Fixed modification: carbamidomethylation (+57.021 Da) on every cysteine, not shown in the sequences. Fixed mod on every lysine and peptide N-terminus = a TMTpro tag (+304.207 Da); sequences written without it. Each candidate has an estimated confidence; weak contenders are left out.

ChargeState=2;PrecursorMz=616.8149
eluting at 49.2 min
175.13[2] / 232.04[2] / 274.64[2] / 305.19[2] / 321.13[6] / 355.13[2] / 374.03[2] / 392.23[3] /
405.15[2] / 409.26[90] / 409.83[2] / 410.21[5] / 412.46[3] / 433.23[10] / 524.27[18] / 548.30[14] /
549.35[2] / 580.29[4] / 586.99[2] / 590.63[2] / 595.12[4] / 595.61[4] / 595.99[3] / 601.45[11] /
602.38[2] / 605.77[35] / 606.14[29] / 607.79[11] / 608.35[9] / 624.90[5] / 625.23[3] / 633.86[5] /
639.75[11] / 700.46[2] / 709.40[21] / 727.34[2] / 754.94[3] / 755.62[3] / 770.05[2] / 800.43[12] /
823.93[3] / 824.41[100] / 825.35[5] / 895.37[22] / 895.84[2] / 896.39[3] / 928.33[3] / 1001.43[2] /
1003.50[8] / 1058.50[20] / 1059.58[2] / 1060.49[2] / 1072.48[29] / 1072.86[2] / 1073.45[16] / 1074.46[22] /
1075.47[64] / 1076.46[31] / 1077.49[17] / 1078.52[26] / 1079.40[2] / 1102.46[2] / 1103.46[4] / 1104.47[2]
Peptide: QFEDAYR (firm)
Mods: only the fixed ones | Elemental formula: C49[13C]7H82N12[15N]2O17 | Calculated monoisotopic mass: 1231.6158 Da | Cleavages seen: 6 of 6 | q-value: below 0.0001 | Residues the ladder does not order: none
Assigned peaks:
175.13: y1
321.13: y2-NH3
392.23: y3-NH3
405.15: a1
409.26: y3
433.23: b1
524.27: y4
580.29: b2
607.79: precursor-H2O^2
709.40: b3
800.43: y6
824.41: b4
825.35: b4 13C
895.37: b5
1058.50: b6
1059.58: b6 13C

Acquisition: The sample analysed here came from Streptomyces formicae. Conditions of this sample: material: whole-cell biomass; medium: SFM agar; time: 5 days growth. Enzyme used for proteolysis: trypsin. The fragmentation method was CID, and the measurements were made on Orbitrap Eclipse. Low-resolution MS/MS; allow 0.5 m/z on fragment masses.